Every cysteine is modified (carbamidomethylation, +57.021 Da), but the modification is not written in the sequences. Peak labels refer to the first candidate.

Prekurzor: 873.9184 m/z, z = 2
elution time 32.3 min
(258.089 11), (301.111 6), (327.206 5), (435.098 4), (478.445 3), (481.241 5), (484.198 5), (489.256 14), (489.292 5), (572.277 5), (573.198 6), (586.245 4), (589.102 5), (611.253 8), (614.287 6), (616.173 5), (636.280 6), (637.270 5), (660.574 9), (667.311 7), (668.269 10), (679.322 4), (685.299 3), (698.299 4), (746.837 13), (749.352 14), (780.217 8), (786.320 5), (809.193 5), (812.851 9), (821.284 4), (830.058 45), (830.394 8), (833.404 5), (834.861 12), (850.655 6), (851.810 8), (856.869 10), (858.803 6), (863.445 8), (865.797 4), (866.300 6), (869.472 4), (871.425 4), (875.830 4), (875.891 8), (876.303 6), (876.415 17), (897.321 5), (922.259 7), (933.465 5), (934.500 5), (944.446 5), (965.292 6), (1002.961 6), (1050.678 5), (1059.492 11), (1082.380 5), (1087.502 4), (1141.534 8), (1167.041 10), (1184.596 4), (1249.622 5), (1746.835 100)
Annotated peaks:
m/z 636.280: y5
m/z 749.352: y6 +I
m/z 933.465: y8 +AL
m/z 327.206: b4
m/z 572.277: y5-CH4SO
m/z 1184.596: y11-CH4SO
m/z 481.241: b6-H2O
m/z 667.311: b8-H2O
m/z 1746.835: precursor
Interpretation: VGVAGDGEEALIM(ox)ANER 0.90
PTMs: oxidation on M13; Share of listed intensity explained: 27%; Bond coverage: 4 of 16; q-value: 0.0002; Protein's organism: Caulobacter vibrioides; Measured neutral mass: 1745.822 Da; Order not fixed by the main ion series: V1-A4, G5-E9, A10-L11, M13-R17

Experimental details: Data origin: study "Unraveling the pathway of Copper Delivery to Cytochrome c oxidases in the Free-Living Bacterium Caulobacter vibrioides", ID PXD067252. The sample originates from Caulobacter vibrioides NA1000. Sample conditions: strain: NA1000; material: whole cells. For digestion, trypsin was used. Source instrument: timsTOF Pro.